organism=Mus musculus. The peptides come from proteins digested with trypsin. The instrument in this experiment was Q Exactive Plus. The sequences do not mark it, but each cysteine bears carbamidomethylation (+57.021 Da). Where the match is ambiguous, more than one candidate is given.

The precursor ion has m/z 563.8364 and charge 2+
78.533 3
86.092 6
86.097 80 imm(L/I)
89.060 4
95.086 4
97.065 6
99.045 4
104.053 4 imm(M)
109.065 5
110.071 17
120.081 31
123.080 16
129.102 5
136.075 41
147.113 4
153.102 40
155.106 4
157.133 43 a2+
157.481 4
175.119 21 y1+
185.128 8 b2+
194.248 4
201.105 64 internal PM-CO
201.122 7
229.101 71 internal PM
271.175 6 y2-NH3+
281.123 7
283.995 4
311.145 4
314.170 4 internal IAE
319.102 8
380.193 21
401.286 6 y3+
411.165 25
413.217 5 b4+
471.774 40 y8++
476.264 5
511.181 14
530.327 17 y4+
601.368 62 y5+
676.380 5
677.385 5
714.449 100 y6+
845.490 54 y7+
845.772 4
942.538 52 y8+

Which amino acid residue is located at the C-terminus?
Arginine, written R.

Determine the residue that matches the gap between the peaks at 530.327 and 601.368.
Difference 71.041, in line with alanine (A) (residue mass 71.037).

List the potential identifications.
1. ALPMIAEIIR (99%)

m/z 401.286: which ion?
The annotation at m/z 401.286 is y3+, which stands for the last 3 residues (IIR), charge 1+.